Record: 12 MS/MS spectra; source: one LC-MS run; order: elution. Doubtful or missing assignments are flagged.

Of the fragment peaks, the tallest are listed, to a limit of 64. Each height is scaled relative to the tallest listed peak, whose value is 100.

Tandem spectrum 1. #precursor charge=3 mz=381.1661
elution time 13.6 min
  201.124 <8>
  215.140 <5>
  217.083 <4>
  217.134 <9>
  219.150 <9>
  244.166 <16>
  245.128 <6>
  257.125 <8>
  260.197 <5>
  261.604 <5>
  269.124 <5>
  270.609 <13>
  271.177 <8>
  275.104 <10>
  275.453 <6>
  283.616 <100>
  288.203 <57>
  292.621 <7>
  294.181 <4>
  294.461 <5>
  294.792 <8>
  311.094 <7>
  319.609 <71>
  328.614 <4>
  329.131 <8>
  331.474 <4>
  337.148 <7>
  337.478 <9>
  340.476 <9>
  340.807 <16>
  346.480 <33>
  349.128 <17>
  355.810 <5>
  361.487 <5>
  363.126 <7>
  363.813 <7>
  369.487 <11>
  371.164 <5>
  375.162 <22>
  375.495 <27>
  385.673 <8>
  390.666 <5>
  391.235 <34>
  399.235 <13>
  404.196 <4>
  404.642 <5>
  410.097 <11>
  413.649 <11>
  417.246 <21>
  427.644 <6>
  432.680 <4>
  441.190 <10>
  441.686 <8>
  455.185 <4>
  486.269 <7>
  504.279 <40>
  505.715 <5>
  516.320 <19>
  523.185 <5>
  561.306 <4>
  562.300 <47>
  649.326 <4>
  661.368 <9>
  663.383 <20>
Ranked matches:
1. NQELDSEIR plus a calcium ion in place of two protons (+37.947 Da), site not determined: 0.90
From protein: Apolipophorin isoform X1 (LOC113521068, A0A6J1X726)
Location: 526-534
Assigned peaks: y2 = 288.203, y4 = 504.279, prec-H2O+++ isotope = 375.495, prec-H2O+++ = 375.162, y3 = 417.246, y3-H2O = 399.235, b3 = 410.097, y7-H2O++ = 441.190, y2-NH3 = 271.177, y4-H2O = 486.269, y8-NH3++ = 505.715, b4 = 523.185

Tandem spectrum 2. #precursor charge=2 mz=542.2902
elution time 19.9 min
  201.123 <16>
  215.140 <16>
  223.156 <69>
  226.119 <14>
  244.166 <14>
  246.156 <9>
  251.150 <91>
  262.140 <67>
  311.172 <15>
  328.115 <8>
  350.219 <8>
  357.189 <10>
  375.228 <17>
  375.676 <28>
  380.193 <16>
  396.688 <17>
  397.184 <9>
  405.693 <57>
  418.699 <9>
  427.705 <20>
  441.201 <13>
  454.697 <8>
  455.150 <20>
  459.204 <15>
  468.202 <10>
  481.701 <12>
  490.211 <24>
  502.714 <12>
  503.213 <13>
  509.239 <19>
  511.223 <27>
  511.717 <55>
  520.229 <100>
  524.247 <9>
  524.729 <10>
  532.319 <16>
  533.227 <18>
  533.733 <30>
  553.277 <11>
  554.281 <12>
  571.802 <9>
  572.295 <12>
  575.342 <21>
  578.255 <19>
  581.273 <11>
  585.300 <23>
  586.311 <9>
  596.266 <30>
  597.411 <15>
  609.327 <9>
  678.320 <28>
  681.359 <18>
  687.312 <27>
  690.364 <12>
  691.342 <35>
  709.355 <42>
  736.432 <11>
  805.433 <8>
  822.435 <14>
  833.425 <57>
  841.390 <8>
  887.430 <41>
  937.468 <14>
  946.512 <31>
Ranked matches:
1. HLE[+14.0157]DSLIDK: 0.75
2. HLED[+14.0157]SLIDK: 0.15
Localization is not certain.
From protein: Apolipophorin isoform X1 (LOC113521068, A0A6J1X726)
Location: 477-485
Assigned peaks (top candidate): b2 = 251.150, a2 = 223.156, y2 = 262.140, y7 = 833.425, b6 = 709.355, b6-H2O = 691.342, y8 = 946.512, b5 = 596.266, y5 = 575.342, b5-H2O = 578.255, b4 = 509.239, a6 = 681.359, y3 = 375.228, b8 = 937.468, b7 = 822.435, y6 = 690.364

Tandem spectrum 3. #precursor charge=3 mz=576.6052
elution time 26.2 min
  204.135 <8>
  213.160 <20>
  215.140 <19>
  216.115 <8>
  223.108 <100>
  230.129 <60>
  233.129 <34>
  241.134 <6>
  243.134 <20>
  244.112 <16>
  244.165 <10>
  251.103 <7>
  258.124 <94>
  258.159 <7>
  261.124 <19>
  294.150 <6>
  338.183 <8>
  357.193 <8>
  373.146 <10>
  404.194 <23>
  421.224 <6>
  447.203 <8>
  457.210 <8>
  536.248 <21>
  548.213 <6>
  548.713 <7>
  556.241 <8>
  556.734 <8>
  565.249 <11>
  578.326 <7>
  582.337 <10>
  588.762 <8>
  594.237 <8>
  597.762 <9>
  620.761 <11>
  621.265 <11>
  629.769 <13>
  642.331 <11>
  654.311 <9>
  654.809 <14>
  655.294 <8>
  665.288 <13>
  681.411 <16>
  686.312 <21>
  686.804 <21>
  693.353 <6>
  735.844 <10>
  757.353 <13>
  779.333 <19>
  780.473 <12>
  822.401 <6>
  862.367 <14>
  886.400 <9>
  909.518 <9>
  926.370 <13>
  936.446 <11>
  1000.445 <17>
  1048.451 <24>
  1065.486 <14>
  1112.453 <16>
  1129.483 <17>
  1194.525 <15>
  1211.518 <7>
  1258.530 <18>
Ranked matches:
1. AWVLEENEDK[+57.0215]YM[+15.9949]K: 0.70
2. other: 0.30
Assigned peaks: b2 = 258.124, a2 = 230.129, y10++ = 686.312, y9 = 1258.530, y8 = 1129.483, y7 = 1000.445, y8-NH3 = 1112.453, y9-CH4SO = 1194.525, y8-CH4SO = 1065.486, y10-CH4SO++ isotope = 654.809, y9++ = 629.769, y5 = 757.353, y7-CH4SO = 936.446, y9-H2O++ isotope = 621.265, y9-H2O++ = 620.761, y8++ = 565.249, y4 = 642.331, y11++ = 735.844, y10-CH4SO++ = 654.311, y6 = 886.400, y8-NH3++ = 556.734, b3 = 357.193, y8-H2O++ = 556.241, y3 = 457.210, y5-CH4SO = 693.353, y2 = 294.150, y6-CH4SO = 822.401

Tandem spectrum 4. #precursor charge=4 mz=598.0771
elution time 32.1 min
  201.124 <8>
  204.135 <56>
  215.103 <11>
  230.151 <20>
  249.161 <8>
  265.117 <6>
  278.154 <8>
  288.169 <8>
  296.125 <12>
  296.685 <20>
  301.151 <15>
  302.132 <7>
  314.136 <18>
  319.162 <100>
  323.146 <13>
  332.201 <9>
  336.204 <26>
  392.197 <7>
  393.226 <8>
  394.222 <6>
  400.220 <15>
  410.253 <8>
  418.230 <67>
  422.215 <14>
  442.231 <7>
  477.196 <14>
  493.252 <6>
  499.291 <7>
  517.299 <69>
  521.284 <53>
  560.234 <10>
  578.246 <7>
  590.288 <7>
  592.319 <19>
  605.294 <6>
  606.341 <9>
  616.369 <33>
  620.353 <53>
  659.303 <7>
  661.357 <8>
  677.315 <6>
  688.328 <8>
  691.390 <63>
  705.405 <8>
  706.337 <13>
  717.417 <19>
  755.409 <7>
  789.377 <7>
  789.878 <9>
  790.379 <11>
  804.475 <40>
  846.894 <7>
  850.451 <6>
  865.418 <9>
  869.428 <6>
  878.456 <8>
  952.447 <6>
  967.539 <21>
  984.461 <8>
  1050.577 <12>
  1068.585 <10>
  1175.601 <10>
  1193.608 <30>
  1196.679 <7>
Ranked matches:
1. VVHGQVALYTKPSEYTVVVN[+0.9840]GK: 0.99
Matched intensity: 78%
Bonds covered: 16 of 21
From protein: Apolipophorin isoform X1 (LOC113521068, A0A6J1X726)
Location: 1054-1075
Assigned peaks: y3 = 319.162, y5 = 517.299, y4 = 418.230, b7 = 691.390, y2 = 204.135, b5 = 521.284, b6 = 620.353, b8 = 804.475, y6 = 616.369, y11 = 1193.608, b3 = 336.204, b9 = 967.539, int TK = 230.151, y7 = 717.417, int PSE = 314.136, y4-H2O = 400.220, y3-H2O = 301.151, int VHGQ = 422.215, int PSEY = 477.196, int HGQ = 323.146, int PSE-H2O = 296.125, b10-H2O = 1050.577, int VN[+0.9840] = 215.103, b10 = 1068.585, y11-H2O = 1175.601, y12++ = 661.357, b16-H2O++ = 878.456, int TV = 201.124, b4 = 393.226, b14++ = 755.409, y3-NH3 = 302.132, int KPSE = 442.231, int PSEYT = 578.246, b11 = 1196.679, int YT = 265.117, int PSEYTV = 677.315

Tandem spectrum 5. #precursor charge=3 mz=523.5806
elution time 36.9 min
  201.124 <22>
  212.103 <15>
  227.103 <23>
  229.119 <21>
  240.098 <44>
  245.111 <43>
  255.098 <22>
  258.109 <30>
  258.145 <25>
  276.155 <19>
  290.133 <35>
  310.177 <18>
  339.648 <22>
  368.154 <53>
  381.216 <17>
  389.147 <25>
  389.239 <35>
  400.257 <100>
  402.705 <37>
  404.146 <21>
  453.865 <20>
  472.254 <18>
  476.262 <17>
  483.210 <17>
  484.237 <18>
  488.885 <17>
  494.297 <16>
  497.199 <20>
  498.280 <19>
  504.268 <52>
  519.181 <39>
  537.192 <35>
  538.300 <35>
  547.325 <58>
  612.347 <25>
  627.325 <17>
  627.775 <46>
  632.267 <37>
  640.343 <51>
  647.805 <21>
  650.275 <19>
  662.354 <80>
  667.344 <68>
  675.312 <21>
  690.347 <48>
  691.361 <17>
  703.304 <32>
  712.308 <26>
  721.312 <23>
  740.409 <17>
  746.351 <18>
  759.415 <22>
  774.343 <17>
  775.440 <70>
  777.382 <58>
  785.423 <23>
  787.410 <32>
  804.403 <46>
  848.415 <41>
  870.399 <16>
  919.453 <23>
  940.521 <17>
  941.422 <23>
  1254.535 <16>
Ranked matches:
1. EQQEIAASWDLEK, carrying a sodium ion in place of a proton (+21.982 Da) at an undetermined site: 0.90
Assigned peaks: y6 = 777.382, b3-H2O = 368.154, y4 = 504.268, y5 = 690.347, b2-H2O = 240.098, y7 = 848.415, b4-H2O = 519.181, b5-H2O = 632.267, b4 = 537.192, y3 = 389.239, b6-H2O = 703.304, b2 = 258.109, y2-H2O = 258.145, int SWD = 389.147, y8 = 919.453, b6 = 721.312, y11-NH3++ = 647.805, y2 = 276.155, b5 = 650.275, b7-H2O = 774.343

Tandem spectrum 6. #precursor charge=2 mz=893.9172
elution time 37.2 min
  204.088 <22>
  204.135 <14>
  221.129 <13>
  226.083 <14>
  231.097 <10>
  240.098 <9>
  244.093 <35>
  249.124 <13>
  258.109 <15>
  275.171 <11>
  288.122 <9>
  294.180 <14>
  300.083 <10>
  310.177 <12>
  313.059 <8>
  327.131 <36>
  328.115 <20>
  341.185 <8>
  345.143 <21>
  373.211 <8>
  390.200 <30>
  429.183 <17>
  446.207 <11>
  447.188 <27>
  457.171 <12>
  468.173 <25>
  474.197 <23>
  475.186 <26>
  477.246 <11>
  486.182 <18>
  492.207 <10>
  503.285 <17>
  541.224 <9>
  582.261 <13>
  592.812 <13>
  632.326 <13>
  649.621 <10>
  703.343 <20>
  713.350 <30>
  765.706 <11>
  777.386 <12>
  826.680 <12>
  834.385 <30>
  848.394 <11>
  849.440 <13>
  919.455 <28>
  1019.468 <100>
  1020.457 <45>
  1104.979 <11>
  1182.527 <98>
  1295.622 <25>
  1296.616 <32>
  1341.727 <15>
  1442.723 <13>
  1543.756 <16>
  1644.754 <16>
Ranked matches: unassigned

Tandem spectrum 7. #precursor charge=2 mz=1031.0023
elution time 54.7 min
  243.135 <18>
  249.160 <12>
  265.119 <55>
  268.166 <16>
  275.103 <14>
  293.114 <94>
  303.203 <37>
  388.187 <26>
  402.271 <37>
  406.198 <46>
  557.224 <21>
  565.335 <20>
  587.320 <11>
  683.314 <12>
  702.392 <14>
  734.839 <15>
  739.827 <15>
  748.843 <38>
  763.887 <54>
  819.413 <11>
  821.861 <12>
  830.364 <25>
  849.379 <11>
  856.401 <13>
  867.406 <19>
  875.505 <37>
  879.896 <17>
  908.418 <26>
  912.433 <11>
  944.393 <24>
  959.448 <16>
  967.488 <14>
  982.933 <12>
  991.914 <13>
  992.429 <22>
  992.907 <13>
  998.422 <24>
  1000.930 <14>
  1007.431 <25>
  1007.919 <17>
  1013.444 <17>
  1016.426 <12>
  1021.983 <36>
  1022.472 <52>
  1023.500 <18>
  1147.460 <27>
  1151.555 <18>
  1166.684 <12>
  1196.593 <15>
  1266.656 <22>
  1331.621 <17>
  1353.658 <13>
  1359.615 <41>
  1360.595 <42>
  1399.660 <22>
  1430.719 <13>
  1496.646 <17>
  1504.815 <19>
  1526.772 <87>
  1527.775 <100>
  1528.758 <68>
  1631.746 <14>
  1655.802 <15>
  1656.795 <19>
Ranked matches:
1. EYLEPYSQDVLHYVGVK with a sodium ion in place of a proton (+21.982 Da); the site is not settled: 0.90
From protein: Arylphorin (LOC113516268, Q24995)
Location: 446-462
Assigned peaks: y13 isotope = 1527.775, b2 = 293.114, y13 = 1526.772, a2 = 265.119, y13++ = 763.887, prec-NH3++ = 1022.472, b3 = 406.198, b11 = 1359.615, b12++ = 748.843, y3 = 303.203, y4 = 402.271, prec-H2O++ = 1021.983, b9 = 1147.460, b15++ = 908.418, b3-H2O = 388.187, b13++ = 830.364, y11 = 1266.656, b8-H2O = 992.429, y5 = 565.335, y14 isotope = 1656.795, int LE = 243.135, a11 = 1331.621, b12 = 1496.646, b14++ = 879.896, b12-H2O++ = 739.827, y14 = 1655.802, y6 = 702.392, b2-H2O = 275.103, b13-NH3++ = 821.861, y14-H2O++ = 819.413

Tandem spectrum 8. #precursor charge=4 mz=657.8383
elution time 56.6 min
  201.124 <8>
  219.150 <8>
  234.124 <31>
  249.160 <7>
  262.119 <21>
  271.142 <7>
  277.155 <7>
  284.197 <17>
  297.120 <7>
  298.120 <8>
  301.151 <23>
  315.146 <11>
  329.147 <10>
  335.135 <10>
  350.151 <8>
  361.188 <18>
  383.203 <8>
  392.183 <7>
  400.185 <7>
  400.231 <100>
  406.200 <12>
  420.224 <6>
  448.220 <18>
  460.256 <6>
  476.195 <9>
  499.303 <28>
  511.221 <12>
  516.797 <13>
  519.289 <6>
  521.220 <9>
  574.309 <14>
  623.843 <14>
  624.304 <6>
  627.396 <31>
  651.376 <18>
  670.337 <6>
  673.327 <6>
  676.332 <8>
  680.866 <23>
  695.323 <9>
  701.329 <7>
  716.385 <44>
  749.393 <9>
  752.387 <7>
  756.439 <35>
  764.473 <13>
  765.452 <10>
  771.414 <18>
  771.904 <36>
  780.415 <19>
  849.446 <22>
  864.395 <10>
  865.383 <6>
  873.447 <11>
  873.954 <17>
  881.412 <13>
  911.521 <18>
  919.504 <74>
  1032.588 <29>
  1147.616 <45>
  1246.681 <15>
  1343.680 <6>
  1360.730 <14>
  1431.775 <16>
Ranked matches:
1. SVNFVGNYWQANVDLYEKVPQR picked at isotope +2: 0.98
Matched intensity: 79%
Bonds covered: 14 of 21
From protein: Arylphorin-like (LOC113516215, A0ABM3N0F0)
Location: 364-385
Assigned peaks: y3 = 400.231, y7 = 919.504, y9 = 1147.616, y12++ = 716.385, y13-NH3++ = 771.904, y6 = 756.439, y5 = 627.396, int NF-CO = 234.124, y8 = 1032.588, y4 = 499.303, b3 = 301.151, y11++ = 680.866, int NF = 262.119, y13++ = 780.415, y13-H2O++ = 771.414, b4 = 448.220, int VNF = 361.188, y14++ isotope = 873.954, y12 = 1431.775, y10 = 1246.681, y11 = 1360.730, y9++ = 574.309, y10++ = 623.843, b8 = 881.412, y8++ = 516.797, int LYE = 406.200, y14++ = 873.447, int WQ = 315.146, int GNY = 335.135, b8-NH3 = 864.395, int NVD = 329.147, int GNYW = 521.220, int YW = 350.151, int DLY = 392.183, int LY = 277.155, b7-NH3 = 701.329, int VGN = 271.142, int LY-CO = 249.160, int ANVD = 400.185, y7++ = 460.256, a4 = 420.224

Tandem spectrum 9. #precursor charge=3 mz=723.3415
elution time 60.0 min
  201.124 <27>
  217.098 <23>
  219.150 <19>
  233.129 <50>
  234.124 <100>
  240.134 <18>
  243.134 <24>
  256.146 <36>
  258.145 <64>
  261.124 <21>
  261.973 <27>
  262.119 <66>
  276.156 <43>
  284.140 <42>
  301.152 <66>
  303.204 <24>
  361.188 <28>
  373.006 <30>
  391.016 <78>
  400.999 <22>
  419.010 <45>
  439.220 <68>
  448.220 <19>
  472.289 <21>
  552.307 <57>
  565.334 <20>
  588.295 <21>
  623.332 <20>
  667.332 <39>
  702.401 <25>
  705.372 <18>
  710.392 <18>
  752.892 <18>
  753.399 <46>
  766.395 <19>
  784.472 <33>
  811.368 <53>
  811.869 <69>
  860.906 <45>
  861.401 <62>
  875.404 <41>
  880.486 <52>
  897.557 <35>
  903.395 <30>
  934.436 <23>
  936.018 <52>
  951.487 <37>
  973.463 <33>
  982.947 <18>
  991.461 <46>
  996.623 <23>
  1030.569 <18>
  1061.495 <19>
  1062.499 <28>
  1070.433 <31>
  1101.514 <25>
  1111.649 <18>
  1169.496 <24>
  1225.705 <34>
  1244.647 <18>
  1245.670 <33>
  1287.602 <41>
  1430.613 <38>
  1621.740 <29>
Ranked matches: none found

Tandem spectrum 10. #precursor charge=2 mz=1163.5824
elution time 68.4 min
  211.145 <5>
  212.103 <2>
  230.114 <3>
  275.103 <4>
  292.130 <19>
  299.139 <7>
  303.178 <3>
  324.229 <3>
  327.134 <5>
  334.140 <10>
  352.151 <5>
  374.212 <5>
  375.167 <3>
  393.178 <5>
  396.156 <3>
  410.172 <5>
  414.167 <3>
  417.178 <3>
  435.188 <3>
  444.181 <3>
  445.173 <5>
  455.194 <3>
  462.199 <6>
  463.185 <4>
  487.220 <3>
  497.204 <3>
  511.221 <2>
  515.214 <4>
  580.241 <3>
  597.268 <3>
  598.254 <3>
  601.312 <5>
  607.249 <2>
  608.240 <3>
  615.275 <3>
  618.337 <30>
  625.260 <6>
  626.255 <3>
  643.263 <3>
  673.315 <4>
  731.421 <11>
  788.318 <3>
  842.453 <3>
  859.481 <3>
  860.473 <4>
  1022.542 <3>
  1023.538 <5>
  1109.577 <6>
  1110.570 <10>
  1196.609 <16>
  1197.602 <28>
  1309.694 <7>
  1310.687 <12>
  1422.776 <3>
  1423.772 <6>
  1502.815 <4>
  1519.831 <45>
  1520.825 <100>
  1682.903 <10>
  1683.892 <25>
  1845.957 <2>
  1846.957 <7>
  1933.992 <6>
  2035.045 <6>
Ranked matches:
1. YQTSYYPLLSSYQ[+0.9840]LPFAQR: 0.98
Matched intensity: 69%
Bonds covered: 15 of 18
From protein: Arylphorin (LOC113516268, Q24995)
Location: 298-316
Assigned peaks: y13 = 1520.825, y5 = 618.337, y10 = 1197.602, y14 = 1683.892, b2 = 292.130, y11 = 1310.687, y6 = 731.421, int TSY-H2O = 334.140, y9 = 1110.570, y15 = 1846.957, b4-H2O = 462.199, b5-H2O = 625.260, y16 = 1933.992, y12 = 1423.772, y17 = 2035.045, b3 = 393.178, y5-NH3 = 601.312, int TSY = 352.151, y8 = 1023.538, int PL = 211.145, y3 = 374.212, int YY = 327.134, y7 = 860.473, b4-NH3 = 463.185, y13-H2O = 1502.815, b2-NH3 = 275.103, b5-NH3 = 626.255, b3-H2O = 375.167, int PLL = 324.229, int SYY = 414.167, y14++ = 842.453, int QT = 230.114, y2 = 303.178, int SYYP = 511.221, int QT-H2O = 212.103

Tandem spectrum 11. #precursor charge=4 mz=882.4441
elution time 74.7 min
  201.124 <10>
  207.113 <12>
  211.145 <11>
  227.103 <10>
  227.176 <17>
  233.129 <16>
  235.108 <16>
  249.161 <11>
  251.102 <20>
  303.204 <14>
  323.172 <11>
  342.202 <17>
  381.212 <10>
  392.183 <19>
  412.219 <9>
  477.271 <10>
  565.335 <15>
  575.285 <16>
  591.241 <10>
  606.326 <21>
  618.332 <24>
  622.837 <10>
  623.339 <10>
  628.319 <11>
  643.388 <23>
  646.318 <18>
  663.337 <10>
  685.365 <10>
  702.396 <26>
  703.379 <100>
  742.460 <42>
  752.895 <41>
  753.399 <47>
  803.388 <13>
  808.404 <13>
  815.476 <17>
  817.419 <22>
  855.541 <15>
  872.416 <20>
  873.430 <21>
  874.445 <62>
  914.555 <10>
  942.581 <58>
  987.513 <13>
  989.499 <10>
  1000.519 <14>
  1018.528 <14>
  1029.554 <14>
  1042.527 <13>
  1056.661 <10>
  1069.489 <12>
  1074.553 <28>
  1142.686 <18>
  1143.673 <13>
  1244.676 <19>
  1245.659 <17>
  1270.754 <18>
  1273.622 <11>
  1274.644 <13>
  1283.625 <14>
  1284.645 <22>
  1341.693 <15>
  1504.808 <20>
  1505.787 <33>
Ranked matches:
1. YAVSGPAPEPLSNYLDAQYFGPISIGNPPQSFK picked at isotope +2: 0.90
Matched intensity: 34%
Bonds covered: 13 of 32
From protein: Cathepsin D (LOC113509730, A0A6J1WFY8)
Location: 48-80
Assigned peaks: y6 = 703.379, y8 = 874.445, y10 = 1074.553, y7 = 817.419, y5 = 606.326, b9 = 872.416, int YLD = 392.183, b7 = 646.318, b6 = 575.285, b2 = 235.108, y13 = 1341.693, b13 = 1283.625, y9 = 987.513, a2 = 207.113, int PPQ = 323.172, b7-H2O = 628.319, y3 = 381.212, y6-H2O = 685.365, int PLSN = 412.219

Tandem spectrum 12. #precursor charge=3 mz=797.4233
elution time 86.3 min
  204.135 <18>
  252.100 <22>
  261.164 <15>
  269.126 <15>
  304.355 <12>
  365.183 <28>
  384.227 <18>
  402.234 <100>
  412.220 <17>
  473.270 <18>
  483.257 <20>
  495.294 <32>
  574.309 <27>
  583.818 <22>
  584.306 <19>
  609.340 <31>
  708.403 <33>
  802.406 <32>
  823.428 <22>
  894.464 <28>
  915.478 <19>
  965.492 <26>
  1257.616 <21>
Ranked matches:
1. [+57.0215]-NPLLNVDAAVTYFLQNSAPTGK: 0.70
2. other: 0.30
Assigned peaks: y4 = 402.234, b6 = 708.403, b4 = 495.294, y8 = 802.406, b5 = 609.340, b3-NH3 = 365.183, b8 = 894.464, b9 = 965.492, b7 = 823.428, b2-NH3 = 252.100, y9 = 915.478, y5 = 473.270, y2 = 204.135, y4-H2O = 384.227, b2 = 269.126

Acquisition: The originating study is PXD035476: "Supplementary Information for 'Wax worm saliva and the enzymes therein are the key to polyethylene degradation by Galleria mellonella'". Taxonomy: Galleria mellonella. Saliva diluted in Tris-Cl/NaCl/DTT/glycerol buffer; tryptic peptides separated on Easy-nLC 1000 with PepMap C18 (15 cm), 60 min gradient; Q Exactive HF, data-dependent top-15 HCD, positive mode; Sequest/Proteome Discoverer search. The sample: material: saliva; time: larva; medium: beeswax. The digest was prepared with trypsin. The instrument used was Q Exactive HF.